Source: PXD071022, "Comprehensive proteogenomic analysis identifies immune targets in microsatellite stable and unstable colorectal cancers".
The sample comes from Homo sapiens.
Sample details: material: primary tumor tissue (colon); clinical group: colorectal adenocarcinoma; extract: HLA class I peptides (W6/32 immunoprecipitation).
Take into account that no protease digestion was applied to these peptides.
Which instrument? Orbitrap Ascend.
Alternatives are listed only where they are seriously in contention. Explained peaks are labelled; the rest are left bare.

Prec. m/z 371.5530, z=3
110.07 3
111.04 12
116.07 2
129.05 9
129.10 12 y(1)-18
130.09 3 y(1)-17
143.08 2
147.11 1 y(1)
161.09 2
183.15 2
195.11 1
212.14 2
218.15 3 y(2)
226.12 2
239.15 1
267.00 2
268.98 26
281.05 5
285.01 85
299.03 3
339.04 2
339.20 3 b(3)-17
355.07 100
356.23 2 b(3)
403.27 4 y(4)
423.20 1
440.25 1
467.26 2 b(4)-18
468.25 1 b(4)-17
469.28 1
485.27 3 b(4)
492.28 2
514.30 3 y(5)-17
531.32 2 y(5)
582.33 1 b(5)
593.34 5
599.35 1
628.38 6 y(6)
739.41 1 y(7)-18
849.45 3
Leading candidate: KVQEPQGKAK
How sure: 90%
Modified residues: none; Molecular formula: C48H85N15O15; Calculated mass: 1111.6350 Da; Error: +2.0 ppm; Cleavages seen: 6 of 9; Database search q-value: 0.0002; Protein: Vitamin K epoxide reductase complex subunit 1 (VKORC1, Q9BQB6); Species: Homo sapiens; Neutral mass: 1111.637 Da; Order not shown by the fragments: K1-Q3, G7-K8